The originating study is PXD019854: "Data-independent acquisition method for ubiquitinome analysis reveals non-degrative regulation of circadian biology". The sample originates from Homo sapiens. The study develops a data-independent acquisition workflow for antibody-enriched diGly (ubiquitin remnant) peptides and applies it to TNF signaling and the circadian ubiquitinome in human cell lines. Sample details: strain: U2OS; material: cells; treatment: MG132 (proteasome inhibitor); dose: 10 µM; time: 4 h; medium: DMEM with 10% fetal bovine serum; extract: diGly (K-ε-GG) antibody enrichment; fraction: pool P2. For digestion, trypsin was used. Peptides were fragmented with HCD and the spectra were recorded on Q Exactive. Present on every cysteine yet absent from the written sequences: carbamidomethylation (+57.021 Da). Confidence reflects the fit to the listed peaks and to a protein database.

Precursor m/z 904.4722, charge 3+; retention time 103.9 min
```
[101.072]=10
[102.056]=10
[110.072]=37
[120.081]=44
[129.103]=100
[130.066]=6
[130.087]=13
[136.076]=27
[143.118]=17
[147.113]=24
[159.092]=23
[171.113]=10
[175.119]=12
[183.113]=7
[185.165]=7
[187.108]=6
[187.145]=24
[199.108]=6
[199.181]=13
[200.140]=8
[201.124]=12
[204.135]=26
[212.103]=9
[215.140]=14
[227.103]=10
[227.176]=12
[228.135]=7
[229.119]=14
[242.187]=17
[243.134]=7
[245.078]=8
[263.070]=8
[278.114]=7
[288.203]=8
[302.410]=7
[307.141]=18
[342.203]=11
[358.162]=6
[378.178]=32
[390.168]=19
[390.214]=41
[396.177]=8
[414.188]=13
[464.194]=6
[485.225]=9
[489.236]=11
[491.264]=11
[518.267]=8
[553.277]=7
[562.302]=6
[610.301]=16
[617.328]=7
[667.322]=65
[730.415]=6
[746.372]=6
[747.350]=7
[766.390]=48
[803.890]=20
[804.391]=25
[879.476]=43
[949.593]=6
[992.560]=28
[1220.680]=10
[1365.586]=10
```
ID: IKPEYVSGLM(+15.99)DELDILIVGGYWGK (prob. 0.99)
Formula: C126H195N27O37S
Calculated monoisotopic mass: 2710.3928 Da
Intensity explained: 58%
Backbone bonds with an ion: 13 of 23
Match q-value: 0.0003
Protein match: DNA ligase 4 (LIG4, P49917)
Measured neutral mass: 2710.395 Da
Peak labels:
```
[101.072]=10 <unknown>
[102.056]=10 <imm E>
[110.072]=37 <unknown>
[120.081]=44 <unknown>
[129.103]=100 <y1-H2O>
[130.066]=6 <unknown>
[130.087]=13 <y1-NH3>
[136.076]=27 <imm Y>
[143.118]=17 <unknown>
[147.113]=24 <y1>
[159.092]=23 <imm W>
[171.113]=10 <unknown>
[175.119]=12 <unknown>
[183.113]=7 <unknown>
[185.165]=7 <unknown>
[187.108]=6 <y2-NH3>
[187.145]=24 <unknown>
[199.108]=6 <unknown>
[199.181]=13 <unknown>
[200.140]=8 <unknown>
[201.124]=12 <unknown>
[204.135]=26 <y2>
[212.103]=9 <unknown>
[215.140]=14 <unknown>
[227.103]=10 <unknown>
[227.176]=12 <unknown>
[228.135]=7 <unknown>
[229.119]=14 <unknown>
[242.187]=17 <b2>
[243.134]=7 <unknown>
[245.078]=8 <unknown>
[263.070]=8 <unknown>
[278.114]=7 <int GGY>
[288.203]=8 <unknown>
[302.410]=7 <unknown>
[307.141]=18 <unknown>
[342.203]=11 <int LDI>
[358.162]=6 <int DEL>
[378.178]=32 <unknown>
[390.168]=19 <int PEY>
[390.214]=41 <y3>
[396.177]=8 <unknown>
[414.188]=13 <unknown>
[464.194]=6 <int GGYW>
[485.225]=9 <unknown>
[489.236]=11 <int PEYV>
[491.264]=11 <unknown>
[518.267]=8 <unknown>
[553.277]=7 <y4>
[562.302]=6 <unknown>
[610.301]=16 <y5>
[617.328]=7 <unknown>
[667.322]=65 <y6>
[730.415]=6 <b6>
[746.372]=6 <b13++>
[747.350]=7 <unknown>
[766.390]=48 <y7>
[803.890]=20 <b14++>
[804.391]=25 <b14++ 13C>
[879.476]=43 <y8>
[949.593]=6 <unknown>
[992.560]=28 <y9>
[1220.680]=10 <y11>
[1365.586]=10 <unknown>
```